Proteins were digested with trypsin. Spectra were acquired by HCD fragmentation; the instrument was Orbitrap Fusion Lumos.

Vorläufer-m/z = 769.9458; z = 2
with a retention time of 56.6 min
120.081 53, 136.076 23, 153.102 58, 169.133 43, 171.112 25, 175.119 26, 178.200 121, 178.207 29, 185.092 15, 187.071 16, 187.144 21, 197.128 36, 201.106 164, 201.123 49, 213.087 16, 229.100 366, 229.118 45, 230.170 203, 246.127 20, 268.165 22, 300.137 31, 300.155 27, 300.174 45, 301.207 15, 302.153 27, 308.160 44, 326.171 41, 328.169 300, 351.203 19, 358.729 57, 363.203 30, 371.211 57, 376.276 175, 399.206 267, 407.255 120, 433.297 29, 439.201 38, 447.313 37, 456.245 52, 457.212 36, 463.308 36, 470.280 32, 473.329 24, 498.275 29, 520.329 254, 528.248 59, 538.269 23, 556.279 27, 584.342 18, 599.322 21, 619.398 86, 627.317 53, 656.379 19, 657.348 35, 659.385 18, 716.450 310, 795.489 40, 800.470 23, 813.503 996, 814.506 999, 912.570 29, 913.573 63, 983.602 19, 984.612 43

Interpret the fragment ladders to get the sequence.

The precursor ion (m/z 769.9458, charge 2+) has a neutral mass of 1537.877 Da.

Start at 19.018 (water plus a proton) and follow the y series from the C-terminus:
y1 376.276: +357.258 = K(+229.16)
y2 463.308: +87.032 = S
y3 520.329: +57.021 = G
y4 619.398: +99.069 = V
y5 716.450: +97.052 = P
y6 813.503: +97.053 = P
y7 912.570: +99.067 = V
y8 983.602: +71.032 = A
Step from the last y ion to MH+: 555.28 = a gap (residues unknown)

b ladder (N-terminus first), start = proton (1.007):
b2 229.118: +228.111 = a gap (could be D + L/I, or E + V, or M + P, in either order)
b3 326.171: +97.053 = P
b4 457.212: +131.041 = M
b5 556.279: +99.067 = V
b6 627.317: +71.038 = A

Partial sequence: [gap 228.111]PMVAVPPVGSK(+229.16).

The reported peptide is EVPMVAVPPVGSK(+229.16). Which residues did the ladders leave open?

228.111: EV, 228.111 by calculation
Its calculated mass is 1537.874 Da, and the precursor gives 1537.877.

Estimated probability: 0.99
Peak assignments: a2 at 201.123 | b2 at 229.118 | whole tag at 230.170 | int(AVP) at 268.165 | int(MVA) at 302.153 | b3-H2O at 308.160 | b3 at 326.171 | int(VPM) at 328.169 | int(PPVG) at 351.203 | y1 at 376.276 | int(PMVA) at 399.206 | y6 2+ at 407.255 | b4-H2O at 439.201 | b4 at 457.212 | y2 at 463.308 | int(PMVAV) at 498.275 | y3 at 520.329 | b5-H2O at 538.269 | b5 at 556.279 | a6 at 599.322 | y4 at 619.398 | b6 at 627.317 | y5 at 716.450 | y6-H2O at 795.489 | y6 at 813.503 | y6 M+1 at 814.506 | y7 at 912.570 | y8 at 983.602